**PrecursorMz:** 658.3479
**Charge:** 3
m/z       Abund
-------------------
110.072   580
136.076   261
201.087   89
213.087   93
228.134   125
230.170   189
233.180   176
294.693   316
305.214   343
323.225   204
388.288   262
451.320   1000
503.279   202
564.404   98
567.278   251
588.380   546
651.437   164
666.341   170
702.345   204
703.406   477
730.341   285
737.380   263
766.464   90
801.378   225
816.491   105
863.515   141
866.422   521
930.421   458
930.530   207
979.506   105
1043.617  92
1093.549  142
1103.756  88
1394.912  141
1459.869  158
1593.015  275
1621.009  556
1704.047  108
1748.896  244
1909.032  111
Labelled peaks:
y(1) 451.320
y(2) 588.380
y(2)^2 294.693
y(3) 703.406
y(4) 816.491
y(5) 930.530
y(6) 1043.617
b(2) 567.278
b(3) 730.341
b(4) 801.378
b(5) 930.421
b(2)-64 503.279
b(3)-64 666.341
b(4)-64 737.380
b(5)-64 866.422
b(6)-64 979.506
b(7)-64 1093.549
a(3) 702.345
AE internal 201.087
IN internal 228.134
immonium H 110.072
immonium Y 136.076
intact tag 305.214
Best candidate: (+304.21)-M(+15.99)DYAEINIDHK(+304.21)
Posterior probability: 99%
Modifications: a TMTpro tag on the N-terminus, oxidation on M1 and a TMTpro tag on K11
Chemical formula: C74[13C]14H139N17[15N]4O27S
Precursor mass error: -0.1 ppm
Cleavages seen: 9 of 10
Organism: Python bivittatus
Neutral mass: 1972.022 Da
Residues whose order the peaks leave open: M1-D2

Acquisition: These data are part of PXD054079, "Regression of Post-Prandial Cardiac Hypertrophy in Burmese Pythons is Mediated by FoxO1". organism=Python bivittatus. The sample: material: heart ventricle tissue; mixed: pooled feeding timepoints (TMT multiplex). The protease here was trypsin. The experiment used Q Exactive HF-X as its mass spectrometer. The software merged each recognised isotope cluster into one peak at charge 1.